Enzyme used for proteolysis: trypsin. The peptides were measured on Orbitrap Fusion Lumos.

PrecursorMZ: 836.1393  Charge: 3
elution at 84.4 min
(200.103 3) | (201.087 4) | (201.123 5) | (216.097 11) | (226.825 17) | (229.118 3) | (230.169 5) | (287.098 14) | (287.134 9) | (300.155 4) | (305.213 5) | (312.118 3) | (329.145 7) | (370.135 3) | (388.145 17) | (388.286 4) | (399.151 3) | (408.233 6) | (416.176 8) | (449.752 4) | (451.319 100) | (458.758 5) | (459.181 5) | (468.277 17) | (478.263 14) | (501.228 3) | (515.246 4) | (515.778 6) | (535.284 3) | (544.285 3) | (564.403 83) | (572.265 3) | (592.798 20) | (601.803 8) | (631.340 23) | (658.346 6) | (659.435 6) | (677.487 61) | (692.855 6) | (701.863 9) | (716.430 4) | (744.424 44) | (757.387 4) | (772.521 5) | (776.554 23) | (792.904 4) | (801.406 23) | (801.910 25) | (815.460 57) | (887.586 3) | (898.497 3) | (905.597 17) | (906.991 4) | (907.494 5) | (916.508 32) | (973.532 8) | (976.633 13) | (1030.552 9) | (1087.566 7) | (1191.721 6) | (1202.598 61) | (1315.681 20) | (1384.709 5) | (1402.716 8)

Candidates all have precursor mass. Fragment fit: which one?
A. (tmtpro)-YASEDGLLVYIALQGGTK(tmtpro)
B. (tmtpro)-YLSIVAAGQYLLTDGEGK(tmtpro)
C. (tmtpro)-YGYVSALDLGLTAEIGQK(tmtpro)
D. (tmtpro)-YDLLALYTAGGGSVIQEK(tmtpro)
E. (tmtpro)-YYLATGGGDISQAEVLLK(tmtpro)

(tmtpro)-YYLATGGGDISQAEVLLK(tmtpro), option E. Matched fragment ions of the b and y series: 2 for A, 2 for B, 2 for C, 2 for D and 18 for E.

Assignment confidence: 99%
Fragment matches:
200.10	QA internal
201.09	AE internal
201.12	IS internal
216.10	SQ internal
229.12	DI internal
287.10	GGGD internal
287.13	SQA internal
300.16	AEV internal
305.21	intact tag
329.15	QAE internal
416.18	SQAE internal
451.32	y1
468.28	b1
564.40	y2
631.34	b2
677.49	y3
716.43	a3
744.42	b3
776.55	y4
815.46	b4
887.59	y5-18
898.50	b5-18
905.60	y5
916.51	b5
973.53	b6
976.63	y6
1030.55	b7
1087.57	b8
1191.72	y8
1202.60	b9
1315.68	b10
1384.71	b11-18
1402.72	b11